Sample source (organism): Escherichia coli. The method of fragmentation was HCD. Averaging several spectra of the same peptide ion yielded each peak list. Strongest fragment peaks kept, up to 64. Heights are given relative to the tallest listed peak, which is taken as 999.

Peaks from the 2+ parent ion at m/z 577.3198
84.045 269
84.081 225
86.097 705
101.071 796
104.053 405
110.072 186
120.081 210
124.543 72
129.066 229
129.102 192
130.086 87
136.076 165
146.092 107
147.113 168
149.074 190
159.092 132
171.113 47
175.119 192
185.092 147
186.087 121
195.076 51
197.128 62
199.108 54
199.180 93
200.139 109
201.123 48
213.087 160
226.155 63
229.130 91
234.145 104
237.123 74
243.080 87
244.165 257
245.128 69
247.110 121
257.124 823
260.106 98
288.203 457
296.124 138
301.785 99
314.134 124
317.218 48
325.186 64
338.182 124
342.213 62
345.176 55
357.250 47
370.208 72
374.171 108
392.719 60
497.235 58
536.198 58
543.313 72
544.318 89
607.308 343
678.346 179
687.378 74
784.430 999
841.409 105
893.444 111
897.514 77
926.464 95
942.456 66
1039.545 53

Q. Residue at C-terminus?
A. Arginine, i.e. R.

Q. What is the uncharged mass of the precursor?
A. With 1.00728 as the proton mass, (m/z − 1.00728) × 2 = 1152.625 Da.

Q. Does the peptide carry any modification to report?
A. No reportable modification.

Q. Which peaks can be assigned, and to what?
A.
immonium Q-17 84.045
immonium L/I 86.097
a2 101.071
b2 129.066
y1 175.119
int(GQ) 186.087
a3 229.130
b3 257.124
y2 288.203
a4 342.213
b4 370.208
y7(2+) 392.719
int(PGNLD) 497.235
y6 687.378
y7 784.430
y8 897.514

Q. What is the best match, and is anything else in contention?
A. AGQLPGNLDIR (99%)